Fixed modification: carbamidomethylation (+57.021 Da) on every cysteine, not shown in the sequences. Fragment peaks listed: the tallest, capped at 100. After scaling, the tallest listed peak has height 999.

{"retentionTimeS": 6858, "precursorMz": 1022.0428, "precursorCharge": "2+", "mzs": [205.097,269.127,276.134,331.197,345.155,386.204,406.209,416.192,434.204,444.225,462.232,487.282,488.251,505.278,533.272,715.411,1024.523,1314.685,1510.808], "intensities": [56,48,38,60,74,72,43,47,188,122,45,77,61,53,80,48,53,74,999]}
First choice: FGASAVPVSQLEAALDGVSPK, 90%
Matched intensity: 80%
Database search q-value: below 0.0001
Source protein: Triosephosphate isomerase (tpiA, A0AAD3X5J3)
Residues: 147-167
Neutral mass: 2042.071 Da
Order taken from the database: F1-G2, S4-A5, P7-V8, S9-D16, G17-V18, S19-K21
Labelled peaks: y15 at 1510.808; b5 at 434.204; b6 at 533.272; y5 at 487.282; b4-H2O at 345.155; y13 at 1314.685; y3 at 331.197; b2 at 205.097; a6 at 505.278; b5-H2O at 416.192; a5 at 406.209; b3 at 276.134

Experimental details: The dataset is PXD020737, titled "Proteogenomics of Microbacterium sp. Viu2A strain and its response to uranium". The sample analysed here came from Microbacterium sp. For digestion, trypsin was used. MS/MS acquired on Q Exactive HF.